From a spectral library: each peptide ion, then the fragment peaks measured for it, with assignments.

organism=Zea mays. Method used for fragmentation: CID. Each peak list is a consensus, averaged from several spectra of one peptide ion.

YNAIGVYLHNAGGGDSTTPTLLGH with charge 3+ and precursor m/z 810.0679
278.108 30 b2
349.144 55 b3
417.206 21
434.232 19 a4
462.228 23 b4
601.290 12 b6-NH3
618.313 11 b6
637.357 50 y6
655.330 12
738.403 22 y7
751.843 7 b15^2
767.856 9 y16^2
804.054 10 precursor-H2O^3
804.385 17 precursor-NH3^3
824.396 15 y17^2
836.875 8 b17-H2O^2
839.451 15 y8
881.422 11
905.926 30 y18^2
926.479 16 y9
955.464 12 y19^2
975.464 9 y20-NH3^2
983.971 100 y20^2
1040.515 39 y21^2
1076.030 43 y22^2
1133.051 7 y23^2
1133.555 12 y23^2 13C
1155.548 5 y12
1212.568 9 y13
Probability correct: 0.99

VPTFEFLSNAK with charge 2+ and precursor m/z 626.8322
187.106 19
268.154 25
269.161 15
286.138 13
300.152 23
300.187 14
339.177 25
350.128 17
355.156 14
360.147 14
380.164 15
383.227 17
419.225 18 y4
427.698 18
435.265 18
447.189 18
458.303 14
466.724 15
489.239 14
532.311 24 y5
553.812 16
561.297 17
563.312 17
568.789 44 y10-NH3^2
574.274 18 b5
577.291 87 y10^2
577.793 100 y10^2 13C
584.278 15
597.324 16
604.268 17
618.331 18 precursor-NH3^2
619.337 26
623.823 15
635.311 14
679.373 29 y6
690.376 18
705.888 14
735.388 18
744.438 17
753.883 14
764.414 15
772.482 15
789.908 21
790.918 22
800.445 14
808.407 81 y7
809.424 37 y7 13C
817.452 27
829.443 31
837.934 62
838.445 72
853.418 29
869.537 40
870.543 45
934.480 14
955.486 42 y8
956.475 18 y8 13C
969.624 16
1009.507 35
1028.525 16
1056.541 62 y9
1057.531 52 y9 13C
1081.519 14
1153.577 15 y10
Probability correct: 0.99